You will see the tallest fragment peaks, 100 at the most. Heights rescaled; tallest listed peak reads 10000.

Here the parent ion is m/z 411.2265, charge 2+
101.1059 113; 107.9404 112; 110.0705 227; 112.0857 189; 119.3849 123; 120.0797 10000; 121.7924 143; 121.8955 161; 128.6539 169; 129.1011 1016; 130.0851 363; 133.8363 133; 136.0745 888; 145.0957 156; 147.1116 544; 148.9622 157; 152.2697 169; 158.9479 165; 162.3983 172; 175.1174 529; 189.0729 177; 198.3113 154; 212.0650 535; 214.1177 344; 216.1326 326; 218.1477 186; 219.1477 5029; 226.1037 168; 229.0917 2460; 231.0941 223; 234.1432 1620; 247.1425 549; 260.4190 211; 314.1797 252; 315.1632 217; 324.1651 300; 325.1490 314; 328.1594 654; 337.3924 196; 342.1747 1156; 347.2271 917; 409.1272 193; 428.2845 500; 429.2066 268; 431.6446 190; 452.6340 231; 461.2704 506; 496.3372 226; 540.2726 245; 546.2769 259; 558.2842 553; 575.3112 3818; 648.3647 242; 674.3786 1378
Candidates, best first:
* FVNNLSK - 0.99
Mods: none | Monoisotopic mass: 820.4443 Da | Mass error: -7.1 ppm | Backbone bonds with an ion: 6 of 6 | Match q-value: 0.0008 | Protein match: Tetratricopeptide repeat protein (Fjoh_0660, A5FM68) | Protein's organism: Flavobacterium johnsoniae | Stretches of unproven order: none
Labelled peaks: 101.1059 imm K; 120.0797 imm F; 129.1011 y1-H2O; 130.0851 y1-NH3; 147.1116 y1; 214.1177 internal VN; 216.1326 y2-H2O; 219.1477 a2; 229.0917 internal NN; 234.1432 y2; 247.1425 b2; 315.1632 internal NLS; 328.1594 internal VNN; 342.1747 internal NNL; 347.2271 y3; 429.2066 internal NNLS; 461.2704 y4; 558.2842 y5-NH3; 575.3112 y5; 674.3786 y6

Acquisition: Derived from Flavobacterium johnsoniae UW101. Sample conditions: strain: UW101; material: soluble fraction; extract: SDS-PAGE gel bands, trypsin digest. The proteins underwent trypsin digestion. Spectrometer: Orbitrap Fusion Lumos.